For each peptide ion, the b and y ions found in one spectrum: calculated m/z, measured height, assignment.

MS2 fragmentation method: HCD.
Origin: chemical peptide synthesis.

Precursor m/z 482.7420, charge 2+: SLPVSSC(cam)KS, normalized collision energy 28
106.050 1 y1
201.123 14 b2
234.145 2 y2
298.176 2 b3
334.158 1 y6++
382.684 100 y7++
394.175 3 y3
439.226 1 y8++
481.208 5 y4
568.240 29 y5
667.308 10 y6
764.361 47 y7

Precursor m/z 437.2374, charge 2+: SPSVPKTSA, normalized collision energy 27
177.087 4 y2
185.092 29 b2
252.145 5 y5++
272.124 10 b3
278.135 2 y3
301.679 1 y6++
349.198 1 b7++
371.193 6 b4
393.721 49 y8++
406.230 3 y4
468.245 1 b5
503.282 100 y5
596.340 1 b6
602.351 11 y6
689.383 33 y7
697.388 2 b7
784.420 1 b8
786.436 2 y8

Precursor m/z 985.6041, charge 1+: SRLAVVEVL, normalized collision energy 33
244.140 23 b2
527.330 23 b5
755.441 100 b7
854.509 27 b8

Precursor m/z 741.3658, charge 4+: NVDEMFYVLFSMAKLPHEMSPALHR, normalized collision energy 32
175.119 40 y1
214.119 80 b2
329.146 19 b3
458.188 14 b4
496.299 7 y4
539.267 18 y9++
587.793 54 y10++
593.352 27 y5
617.983 10 y16+++
644.335 27 y11++
655.678 12 y17+++
680.384 27 y6
688.701 9 y18+++
708.382 25 y12++
743.055 18 y19+++
743.901 54 y13++
792.078 32 y20+++
809.421 28 y14++
811.424 37 y7
835.758 18 y21+++
852.937 78 y15++
878.773 11 y22+++
917.115 46 y23+++
926.471 95 y16++
940.467 23 y8
983.013 100 y17++
1032.548 57 y18++
1077.526 14 y9
1114.079 38 y19++
1174.579 74 y10
1287.663 15 y11

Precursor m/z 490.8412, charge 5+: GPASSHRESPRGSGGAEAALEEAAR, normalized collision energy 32
155.081 5 b2
159.100 1 y3++
175.119 12 y1
226.119 2 b3
246.156 9 y2
288.143 1 y5++
317.193 22 y3
344.685 3 y6++
446.236 41 y4
474.227 2 b15+++
497.906 9 b16+++
537.242 1 b6
540.921 31 b17+++
564.600 11 b18+++
575.278 56 y5
581.789 1 b11++
588.279 1 b19+++
682.327 1 b14++
688.362 16 y6
710.837 9 b15++
746.356 38 b16++
759.400 3 y7
798.390 1 y24+++
810.877 100 b17++
822.385 1 b8
830.437 1 y8
846.396 49 b18++
881.914 21 b19++
909.417 1 b9
938.456 1 b20++

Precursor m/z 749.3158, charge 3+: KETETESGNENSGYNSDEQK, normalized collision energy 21
147.113 17 y1
258.145 7 b2
275.171 15 y2
360.662 7 y6++
404.214 9 y3
442.193 19 y7++
470.704 10 y8++
488.235 11 b4
488.715 7 b9++
514.220 21 y9++
519.241 13 y4
553.236 38 b10++
571.241 23 y10++
589.283 14 b5
606.273 42 y5
610.257 48 b11++
635.763 16 y11++
653.773 67 b12++
682.284 26 b13++
718.325 35 b6
720.316 98 y6
763.816 30 b14++
764.811 43 y14++
805.357 17 b7
820.837 16 b15++
829.332 11 y15++
864.353 11 b16++
883.379 50 y7
921.867 8 b17++
940.401 100 y8
976.422 17 b9
986.388 15 b18++
1027.433 64 y9
1050.417 9 b19++
1105.464 20 b10
1141.476 34 y10
1219.507 17 b11
1306.539 8 b12

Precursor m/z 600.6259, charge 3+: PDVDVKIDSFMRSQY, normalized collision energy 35
104.051 4 imm M
182.081 92 y1
213.087 100 b2
310.140 4 y2
312.155 24 b3
384.219 7 b7++
427.182 84 b4
441.732 10 b8++
485.248 3 b9++
526.251 28 b5
553.273 17 y4
637.814 31 y10++
654.346 9 b6
684.313 34 y5
687.348 13 y11++
744.861 10 y12++
767.430 4 b7
794.395 12 y13++
831.382 27 y6
851.909 23 y14++
918.414 68 y7
1033.441 98 y8
1146.525 65 y9
1274.620 15 y10

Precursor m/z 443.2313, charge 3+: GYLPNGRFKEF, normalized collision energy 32
166.086 81 y1
221.092 24 b2
295.129 5 y2
334.176 2 b3
449.233 8 y7++
497.759 100 y8++
554.301 12 y9++
783.415 16 y6
897.458 42 y7
994.510 14 y8

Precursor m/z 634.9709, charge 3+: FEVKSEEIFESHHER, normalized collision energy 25
175.119 19 y1
277.118 79 b2
289.643 9 y4++
304.162 10 y2
333.159 16 y5++
376.187 14 b3
425.203 7 b7++
441.220 21 y3
471.215 24 y7++
527.757 10 y8++
555.279 6 b9++
578.279 14 y4
656.799 7 y10++
665.311 36 y5
700.315 75 y11++
764.363 74 y12++
794.354 15 y6
813.897 100 y13++
849.399 12 b7
864.897 9 b14++
941.422 19 y7
962.483 16 b8
1238.594 6 b10